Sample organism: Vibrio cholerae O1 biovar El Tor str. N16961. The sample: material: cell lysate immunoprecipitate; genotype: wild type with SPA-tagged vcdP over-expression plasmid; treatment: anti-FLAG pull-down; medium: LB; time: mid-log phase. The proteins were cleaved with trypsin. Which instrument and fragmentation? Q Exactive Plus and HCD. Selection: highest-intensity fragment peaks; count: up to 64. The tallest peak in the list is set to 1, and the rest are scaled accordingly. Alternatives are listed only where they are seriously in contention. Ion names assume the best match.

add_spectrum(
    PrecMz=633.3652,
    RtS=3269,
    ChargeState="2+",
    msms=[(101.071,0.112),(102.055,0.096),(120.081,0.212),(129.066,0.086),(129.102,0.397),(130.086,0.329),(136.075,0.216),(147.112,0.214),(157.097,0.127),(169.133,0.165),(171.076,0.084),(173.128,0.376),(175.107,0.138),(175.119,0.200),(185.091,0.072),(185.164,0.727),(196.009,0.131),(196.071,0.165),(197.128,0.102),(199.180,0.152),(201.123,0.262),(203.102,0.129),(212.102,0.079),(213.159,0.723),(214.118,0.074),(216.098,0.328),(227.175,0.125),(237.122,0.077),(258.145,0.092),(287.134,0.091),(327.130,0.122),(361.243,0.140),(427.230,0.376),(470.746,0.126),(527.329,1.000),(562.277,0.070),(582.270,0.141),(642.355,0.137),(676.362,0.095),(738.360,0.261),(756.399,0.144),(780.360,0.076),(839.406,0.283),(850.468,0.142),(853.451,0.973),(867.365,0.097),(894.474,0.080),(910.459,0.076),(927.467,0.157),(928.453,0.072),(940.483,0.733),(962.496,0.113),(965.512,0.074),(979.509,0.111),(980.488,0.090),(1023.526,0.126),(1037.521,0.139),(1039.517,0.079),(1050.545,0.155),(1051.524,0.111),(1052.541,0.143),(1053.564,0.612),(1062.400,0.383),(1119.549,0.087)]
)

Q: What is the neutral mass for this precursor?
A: The neutral mass is 1264.716 Da, from (m/z − 1.00728) × 2.

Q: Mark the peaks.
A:
| m/z | ion |
|---|---|
| 175.119 | y1 +R |
| 527.329 | y5 |
| 642.355 | y6 +D |
| 756.399 | y7 +N |
| 853.451 | y8 +P |
| 427.230 | y8^2 |
| 940.483 | y9 +S |
| 470.746 | y9^2 |
| 1053.564 | y10 +I |
| 213.159 | b2 +LV |
| 185.164 | a2 |
| 157.097 | int. SP-CO |
| 173.128 | int. IS-CO |
| 185.091 | int. SP |
| 201.123 | int. IS |
| 212.102 | int. PN |
| 327.130 | int. PND |

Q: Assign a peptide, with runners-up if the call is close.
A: LVISPNDPAALR, probability 99%

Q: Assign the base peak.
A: For m/z 527.329, the assignment is y5: the last 5 residues (PAALR), charge 1+.